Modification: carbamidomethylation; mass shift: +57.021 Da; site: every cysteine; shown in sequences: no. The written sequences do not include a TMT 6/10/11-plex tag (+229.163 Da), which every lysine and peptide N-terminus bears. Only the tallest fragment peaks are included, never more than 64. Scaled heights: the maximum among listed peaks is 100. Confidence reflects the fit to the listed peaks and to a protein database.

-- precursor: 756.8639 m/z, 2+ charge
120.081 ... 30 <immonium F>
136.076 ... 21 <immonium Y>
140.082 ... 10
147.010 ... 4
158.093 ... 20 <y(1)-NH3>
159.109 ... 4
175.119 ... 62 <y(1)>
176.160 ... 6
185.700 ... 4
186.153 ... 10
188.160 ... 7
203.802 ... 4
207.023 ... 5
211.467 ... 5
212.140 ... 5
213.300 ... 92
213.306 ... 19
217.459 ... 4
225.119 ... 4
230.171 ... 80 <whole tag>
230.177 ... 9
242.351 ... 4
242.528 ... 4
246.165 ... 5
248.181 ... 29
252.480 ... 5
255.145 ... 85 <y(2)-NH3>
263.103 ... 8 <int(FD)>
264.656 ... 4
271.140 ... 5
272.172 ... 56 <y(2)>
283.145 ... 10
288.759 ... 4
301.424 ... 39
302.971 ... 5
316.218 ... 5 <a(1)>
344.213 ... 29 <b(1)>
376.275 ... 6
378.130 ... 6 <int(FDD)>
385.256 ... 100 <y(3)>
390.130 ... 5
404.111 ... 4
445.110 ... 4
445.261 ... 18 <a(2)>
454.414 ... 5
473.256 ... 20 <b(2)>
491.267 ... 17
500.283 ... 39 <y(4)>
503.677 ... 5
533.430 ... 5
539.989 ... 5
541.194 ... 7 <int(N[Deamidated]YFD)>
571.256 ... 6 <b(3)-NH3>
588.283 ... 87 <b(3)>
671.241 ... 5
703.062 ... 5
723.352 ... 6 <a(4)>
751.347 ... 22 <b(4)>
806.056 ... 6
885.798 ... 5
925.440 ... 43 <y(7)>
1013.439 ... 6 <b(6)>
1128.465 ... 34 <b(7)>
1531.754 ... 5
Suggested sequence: NEN[Deamidated]YFDDIPR, firm
PTMs: deamidation on N3 | Chemical formula: C64[13C]4H98N15[15N]O23 | Error: +2.5 ppm | Intensity explained: 67% | Backbone bonds with an ion: 8 of 9 | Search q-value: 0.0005 | Protein match: Ankyrin repeat and sterile alpha motif domain-containing protein 1B (Anks1b, Q8BIZ1) | Position in protein: 1003-1012 | Order not shown by the fragments: F5-D6

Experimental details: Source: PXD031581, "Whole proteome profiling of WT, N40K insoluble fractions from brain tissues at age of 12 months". Source species: Mus musculus. Recorded for this sample: run type: fraction series; material: hippocampus; time: 12 months of age; extract: RIPA-insoluble fraction (8 M urea, 2% SDS); tmt mix: wild type and N40K transgenic; fraction: 15. Cleavage enzyme: trypsin. Which instrument and fragmentation? Q Exactive HF and HCD.